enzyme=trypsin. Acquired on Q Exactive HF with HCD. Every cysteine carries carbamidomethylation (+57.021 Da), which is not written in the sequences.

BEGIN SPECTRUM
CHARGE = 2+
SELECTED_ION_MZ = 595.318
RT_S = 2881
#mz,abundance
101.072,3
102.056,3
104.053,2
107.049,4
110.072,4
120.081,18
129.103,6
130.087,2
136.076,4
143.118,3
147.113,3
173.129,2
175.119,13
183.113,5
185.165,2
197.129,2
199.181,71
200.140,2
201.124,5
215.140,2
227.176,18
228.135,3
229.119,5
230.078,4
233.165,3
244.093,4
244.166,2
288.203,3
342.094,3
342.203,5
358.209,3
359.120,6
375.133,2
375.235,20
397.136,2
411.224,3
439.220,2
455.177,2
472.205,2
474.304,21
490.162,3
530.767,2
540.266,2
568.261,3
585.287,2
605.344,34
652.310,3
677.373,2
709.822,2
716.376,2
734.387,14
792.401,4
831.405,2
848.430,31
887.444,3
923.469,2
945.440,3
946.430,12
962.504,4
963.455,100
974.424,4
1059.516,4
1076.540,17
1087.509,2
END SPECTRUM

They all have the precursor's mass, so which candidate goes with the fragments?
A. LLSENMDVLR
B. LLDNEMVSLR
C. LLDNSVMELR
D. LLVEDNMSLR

B, which is LLDNEMVSLR.

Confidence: 0.99
Fragment ions:
175.119: y1 +R
288.203: y2 +L
375.235: y3 +S
474.304: y4 +V
605.344: y5 +M
734.387: y6 +E
848.430: y7 +N
963.455: y8 +D
1076.540: y9 +L
227.176: b2 +LL
342.203: b3 +D
585.287: b5 +NE
358.209: y3-17
716.376: y6-18
831.405: y7-17
945.440: y8-18
946.430: y8-17
1059.516: y9-17
439.220: b4-17
568.261: b5-17
199.181: a2
173.129: internal SL-28
183.113: internal SL-18
201.124: internal SL
229.119: internal LD
230.078: internal DN
244.093: internal NE
359.120: internal DNE
375.133: internal NEM
472.205: internal LDNE
490.162: internal DNEM
102.056: imm E
104.053: imm M